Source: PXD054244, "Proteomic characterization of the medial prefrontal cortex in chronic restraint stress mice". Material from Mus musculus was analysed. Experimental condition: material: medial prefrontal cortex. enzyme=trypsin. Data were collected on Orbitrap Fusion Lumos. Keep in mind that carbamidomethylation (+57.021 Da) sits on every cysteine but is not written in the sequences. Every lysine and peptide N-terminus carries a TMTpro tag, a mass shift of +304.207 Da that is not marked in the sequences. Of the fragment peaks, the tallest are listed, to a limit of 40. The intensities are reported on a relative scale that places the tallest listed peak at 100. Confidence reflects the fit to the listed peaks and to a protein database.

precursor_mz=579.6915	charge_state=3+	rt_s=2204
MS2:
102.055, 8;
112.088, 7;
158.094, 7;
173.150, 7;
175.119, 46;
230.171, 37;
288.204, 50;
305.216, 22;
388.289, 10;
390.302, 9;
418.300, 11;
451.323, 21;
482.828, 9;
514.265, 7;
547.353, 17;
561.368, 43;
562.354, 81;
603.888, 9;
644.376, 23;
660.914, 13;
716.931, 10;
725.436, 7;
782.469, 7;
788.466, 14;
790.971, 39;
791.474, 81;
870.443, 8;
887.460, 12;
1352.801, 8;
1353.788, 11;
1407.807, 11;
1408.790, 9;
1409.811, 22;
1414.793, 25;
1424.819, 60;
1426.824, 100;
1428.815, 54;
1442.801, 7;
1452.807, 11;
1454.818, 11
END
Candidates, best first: {"LKNELNELR": "99%"}
Elemental formula: C64[13C]14H135N17[15N]4O22; Calculated monoisotopic mass: 1736.0442 Da; Error: +4.9 ppm; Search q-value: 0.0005; Protein match: Unconventional myosin-Va (Myo5a, Q99104); Residues whose order the peaks leave open: none
Peaks accounted for: 175.119 (y_1), 288.204 (y_2), 644.376 (y_5), 887.460 (y_7), 418.300 (b_1), 482.828 (b_3++), 547.353 (b_4++), 603.888 (b_5++), 660.914 (b_6++), 725.436 (b_7++), 158.094 (y_1-NH3), 514.265 (y_4-NH3), 870.443 (y_7-NH3), 390.302 (a_1), 102.055 (Imm-E), 112.088 (Imm-R-NH3), 305.216 (intact tag)